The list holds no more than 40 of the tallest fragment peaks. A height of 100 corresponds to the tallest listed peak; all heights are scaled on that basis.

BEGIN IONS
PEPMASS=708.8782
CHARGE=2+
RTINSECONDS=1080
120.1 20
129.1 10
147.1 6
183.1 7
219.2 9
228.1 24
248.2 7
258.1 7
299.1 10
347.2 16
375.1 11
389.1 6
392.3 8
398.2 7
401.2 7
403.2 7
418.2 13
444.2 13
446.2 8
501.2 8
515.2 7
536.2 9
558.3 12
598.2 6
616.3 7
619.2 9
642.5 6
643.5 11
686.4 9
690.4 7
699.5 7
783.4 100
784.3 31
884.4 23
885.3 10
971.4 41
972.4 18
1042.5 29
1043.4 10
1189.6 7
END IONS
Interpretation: AGVFASTPGAGGPVTK (confidence 99%)
Mods: none
Monoisotopic mass: 1415.7409 Da
Mass error: +0.7 ppm
Intensity explained: 80%
Cleavages seen: 12 of 15
Order taken from the database: A1-V3, G9-A10
Fragment ions: 120.1: imm F, 129.1: b2 or y1-H2O, 147.1: y1, 228.1: b3, 248.2: y2, 347.2: y3, 375.1: b4, 392.3: y9 2+, 418.2: a5, 444.2: y4, 446.2: b5, 501.2: y5, 515.2: b6-H2O, 558.3: y6, 616.3: b7-H2O, 686.4: y8, 783.4: y9, 784.3: y9 13C, 884.4: y10, 885.3: y10 13C, 971.4: y11, 972.4: y11 13C, 1042.5: y12, 1043.4: y12 13C, 1189.6: y13

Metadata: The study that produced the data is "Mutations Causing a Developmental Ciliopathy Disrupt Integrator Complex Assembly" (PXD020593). The study's record names Drosophila melanogaster and Homo sapiens. Proteins were proteolysed with trypsin. MS used: Orbitrap Fusion. Expect fragment mass errors of up to 0.5 m/z.